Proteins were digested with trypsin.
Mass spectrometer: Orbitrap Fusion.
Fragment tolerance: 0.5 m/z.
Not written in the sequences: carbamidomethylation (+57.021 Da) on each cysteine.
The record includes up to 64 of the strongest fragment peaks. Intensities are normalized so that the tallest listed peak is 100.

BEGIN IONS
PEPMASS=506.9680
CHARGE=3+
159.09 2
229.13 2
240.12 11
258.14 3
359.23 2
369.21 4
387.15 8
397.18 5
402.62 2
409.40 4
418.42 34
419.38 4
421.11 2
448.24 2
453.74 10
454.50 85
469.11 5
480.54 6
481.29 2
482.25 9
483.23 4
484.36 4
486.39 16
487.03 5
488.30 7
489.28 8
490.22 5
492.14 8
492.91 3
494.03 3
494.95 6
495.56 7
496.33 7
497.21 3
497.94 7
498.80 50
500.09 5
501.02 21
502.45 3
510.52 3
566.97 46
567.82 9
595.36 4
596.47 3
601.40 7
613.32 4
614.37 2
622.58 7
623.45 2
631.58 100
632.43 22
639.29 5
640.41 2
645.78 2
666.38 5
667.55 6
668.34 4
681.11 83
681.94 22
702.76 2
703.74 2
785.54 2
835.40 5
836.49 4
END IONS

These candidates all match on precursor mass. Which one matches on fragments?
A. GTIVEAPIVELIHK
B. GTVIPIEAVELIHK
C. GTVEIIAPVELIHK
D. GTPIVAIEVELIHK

C. Matching b and y ions: 7 for A, 7 for B, 14 for C and 7 for D.

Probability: 99%
Peak assignments: 397.18 y3+, 639.29 y5+, 835.40 y7+, 418.42 y7++, 453.74 y8++, 566.97 y10++, 631.58 y11++, 681.11 y12++, 159.09 b2+, 258.14 b3+, 387.15 b4+, 613.32 b6+, 240.12 b3-H2O+, 369.21 b4-H2O+, 595.36 b6-H2O+, 482.25 b5-H2O+ or y13-H2O+++, 501.02 p-H2O+++, 640.41 y5+ M+1